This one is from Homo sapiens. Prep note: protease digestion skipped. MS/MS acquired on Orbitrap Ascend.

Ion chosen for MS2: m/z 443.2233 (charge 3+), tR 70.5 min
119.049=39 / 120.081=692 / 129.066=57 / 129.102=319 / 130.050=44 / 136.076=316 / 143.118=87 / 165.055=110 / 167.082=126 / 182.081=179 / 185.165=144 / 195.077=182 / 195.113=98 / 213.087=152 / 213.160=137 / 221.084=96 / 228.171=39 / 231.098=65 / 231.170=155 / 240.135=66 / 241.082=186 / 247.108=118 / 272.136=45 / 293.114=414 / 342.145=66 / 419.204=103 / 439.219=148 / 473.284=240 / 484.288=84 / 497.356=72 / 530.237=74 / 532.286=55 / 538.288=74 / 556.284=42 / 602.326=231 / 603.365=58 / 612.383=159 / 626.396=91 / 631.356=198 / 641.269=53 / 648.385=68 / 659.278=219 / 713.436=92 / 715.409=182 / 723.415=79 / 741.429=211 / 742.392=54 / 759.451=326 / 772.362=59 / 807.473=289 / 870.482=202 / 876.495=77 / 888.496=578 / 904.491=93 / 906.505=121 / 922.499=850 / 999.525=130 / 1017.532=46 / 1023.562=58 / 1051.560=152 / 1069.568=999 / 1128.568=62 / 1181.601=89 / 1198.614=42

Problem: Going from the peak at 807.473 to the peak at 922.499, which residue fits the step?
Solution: The spacing of 115.026 matches aspartate (D), whose residue mass is 115.027.

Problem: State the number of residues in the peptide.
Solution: Residue count: 10.

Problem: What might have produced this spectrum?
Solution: EEFDRLVKEY, probability 99%

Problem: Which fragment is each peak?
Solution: y(8)+ = 1069.568, y(7)+ = 922.499, immonium F = 120.081, y(2)-H2O+ = 293.114, immonium Y = 136.076, y(6)+ = 807.473, b(5)-H2O+ = 659.278, b(2)-H2O+ = 241.082, y(1)+ = 182.081, y(8)-H2O+ = 1051.560, y(3)+ = 439.219, int. LV-CO = 185.165, int. LV = 213.160, b(8)-H2O+ = 999.525, int. FDR = 419.204, y(7)-H2O+ = 904.491, int. DRLV = 484.288, y(4)+ = 538.288, int. RLVK = 497.356, a(2)+ = 231.098, b(9)-H2O+ = 1128.568, b(6)-H2O+ = 772.362, int. FDRL = 532.286, b(8)+ = 1017.532, int. DR = 272.136, y(9)+ = 1198.614, int. VK = 228.171

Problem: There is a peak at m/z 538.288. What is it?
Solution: m/z 538.288 corresponds to y(4)+, i.e. the last 4 residues (VKEY), charge 1+.

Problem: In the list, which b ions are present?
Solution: b8.

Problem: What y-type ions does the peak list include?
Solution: y1, y3, y4, y6, y7, y8 and y9.

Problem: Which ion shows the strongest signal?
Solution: The annotation at m/z 1069.568 is y(8)+, which stands for the last 8 residues (FDRLVKEY), charge 1+.